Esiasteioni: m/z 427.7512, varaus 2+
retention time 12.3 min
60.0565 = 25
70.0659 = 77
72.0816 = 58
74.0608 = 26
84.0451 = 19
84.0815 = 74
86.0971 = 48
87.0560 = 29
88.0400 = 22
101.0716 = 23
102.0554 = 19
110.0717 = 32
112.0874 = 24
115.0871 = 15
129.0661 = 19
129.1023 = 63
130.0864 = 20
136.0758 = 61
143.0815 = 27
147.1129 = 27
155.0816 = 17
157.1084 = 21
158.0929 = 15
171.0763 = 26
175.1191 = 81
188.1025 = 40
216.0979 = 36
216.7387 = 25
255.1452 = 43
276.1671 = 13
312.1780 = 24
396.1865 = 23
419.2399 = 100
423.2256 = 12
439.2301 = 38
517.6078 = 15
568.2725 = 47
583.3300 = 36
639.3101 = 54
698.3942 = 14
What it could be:
- RQNALPR (0.98)
Precursor mass error: -0.5 ppm
Backbone bonds with an ion: 3 of 6
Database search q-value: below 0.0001
Species: Giardia duodenalis
Precursor neutral mass: 853.488 Da
Assignments: 175.1191 -> y1 | 698.3942 -> y6 | 583.3300 -> b5 | 157.1084 -> y1-H2O | 158.0929 -> y1-NH3 | 255.1452 -> y2-NH3 | 419.2399 -> precursor-NH3++ | 70.0659 -> imm(P) | 84.0451 -> imm(Q-NH3) | 86.0971 -> imm(L/I) | 87.0560 -> imm(N) | 101.0716 -> imm(Q) | 112.0874 -> imm(R-NH3)

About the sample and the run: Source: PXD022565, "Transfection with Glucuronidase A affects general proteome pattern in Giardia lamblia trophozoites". The sample was sourced from Giardia duodenalis assemblage B. Conditions of this sample: strain: WBC6; material: trophozoites; genotype: wild type (untransfected); medium: modified TYI-S-33. Peptides were produced with trypsin as the protease. The mass spectrometer used was Q Exactive HF, with HCD as the fragmentation method.